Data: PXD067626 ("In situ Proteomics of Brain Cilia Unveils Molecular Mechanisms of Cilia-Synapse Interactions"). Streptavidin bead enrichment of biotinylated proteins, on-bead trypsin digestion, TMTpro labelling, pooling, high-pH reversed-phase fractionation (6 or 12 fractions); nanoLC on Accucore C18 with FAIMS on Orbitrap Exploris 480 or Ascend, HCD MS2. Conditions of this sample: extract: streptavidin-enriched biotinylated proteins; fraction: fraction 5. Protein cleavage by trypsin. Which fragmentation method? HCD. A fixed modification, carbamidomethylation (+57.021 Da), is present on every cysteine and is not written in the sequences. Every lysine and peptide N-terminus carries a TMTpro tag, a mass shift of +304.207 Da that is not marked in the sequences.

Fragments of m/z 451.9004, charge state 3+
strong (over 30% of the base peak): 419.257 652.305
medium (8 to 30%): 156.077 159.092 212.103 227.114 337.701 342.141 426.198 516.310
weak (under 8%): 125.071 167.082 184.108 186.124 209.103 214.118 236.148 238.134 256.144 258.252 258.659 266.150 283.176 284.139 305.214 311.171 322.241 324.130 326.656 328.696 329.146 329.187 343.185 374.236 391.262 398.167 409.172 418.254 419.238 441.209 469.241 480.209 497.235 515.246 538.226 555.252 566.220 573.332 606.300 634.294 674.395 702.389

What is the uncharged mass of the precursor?
Take the m/z, subtract 1.00728, multiply what remains by 3, and you get 1352.679 Da.

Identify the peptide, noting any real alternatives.
NPWPNVDAH
Probability: 0.99

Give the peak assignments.
- 156.077: y1
- 227.114: y2
- 342.141: y3
- 441.209: y4
- 555.252: y5
- 652.305: y6
- 326.656: y6²⁺
- 419.257: b1
- 516.310: b2
- 702.389: b3
- 209.103: y2-H2O
- 324.130: y3-H2O
- 212.103: y4-H2O²⁺
- 538.226: y5-NH3
- 634.294: y6-H2O
- 391.262: a1
- 674.395: a3
- 186.124: int. NV-CO
- 214.118: int. NV
- 256.144: int. PW-CO
- 284.139: int. PW
- 311.171: int. PNV
- 329.146: int. NVD
- 426.198: int. PNVD
- 497.235: int. PNVDA
- 159.092: imm(W)
- 305.214: cleaved tag

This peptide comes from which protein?
Citrate synthase, mitochondrial (Cs, Q9CZU6), residues 396 to 404; number of other genes with the same peptide: 1.

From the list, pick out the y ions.
y1, y2, y3, y4, y5 and y6.